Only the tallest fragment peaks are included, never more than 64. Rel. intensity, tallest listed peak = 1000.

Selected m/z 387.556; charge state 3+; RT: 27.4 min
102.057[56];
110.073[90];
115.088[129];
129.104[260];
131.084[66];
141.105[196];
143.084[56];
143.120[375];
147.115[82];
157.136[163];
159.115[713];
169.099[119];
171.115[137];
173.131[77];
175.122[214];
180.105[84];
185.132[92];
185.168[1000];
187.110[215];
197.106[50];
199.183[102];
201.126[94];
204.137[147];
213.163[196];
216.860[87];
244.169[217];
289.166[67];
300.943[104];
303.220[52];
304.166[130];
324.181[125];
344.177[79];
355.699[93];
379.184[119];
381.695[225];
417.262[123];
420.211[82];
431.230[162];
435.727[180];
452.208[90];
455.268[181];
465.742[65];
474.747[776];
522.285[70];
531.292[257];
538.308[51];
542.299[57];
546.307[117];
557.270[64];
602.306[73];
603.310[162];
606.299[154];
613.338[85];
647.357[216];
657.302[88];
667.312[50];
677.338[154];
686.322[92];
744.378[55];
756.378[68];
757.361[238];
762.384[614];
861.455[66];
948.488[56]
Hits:
  VLSVDTEKNR: very likely
Modified residues: none
Calculated monoisotopic mass: 1159.6197 Da
Cleavages seen: 9 of 9
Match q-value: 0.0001
Protein match: 30S ribosomal protein S1 (rpfA, A0A1D2LUN4)
Residues: 241-250
Taxon: Brochothrix thermosphacta
Neutral mass: 1159.646 Da
Fragment ions: 175.12 (y1+ +R); 289.17 (y2+ +N); 417.26 (y3+ +K); 546.31 (y4+ +E); 647.36 (y5+ +T); 324.18 (y5++); 762.38 (y6+ +D); 381.70 (y6++); 861.46 (y7+ +V); 431.23 (y7++); 948.49 (y8+ +S); 474.75 (y8++); 531.29 (y9++ +L); 213.16 (b2+ +VL); 744.38 (b7+); 465.74 (y8-H2O++); 522.29 (y9-H2O++); 185.17 (a2+); 159.12 (int. SV-CO); 169.10 (int. SV-H2O); 173.13 (int. LS-CO); 187.11 (int. SV); 201.13 (int. LS); 102.06 (imm. E)

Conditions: Conditions of this sample: material: bacterial cells; medium: meat simulation medium; time: exponential growth phase. Protease used: trypsin. Setup: Q Exactive HF-X, HCD.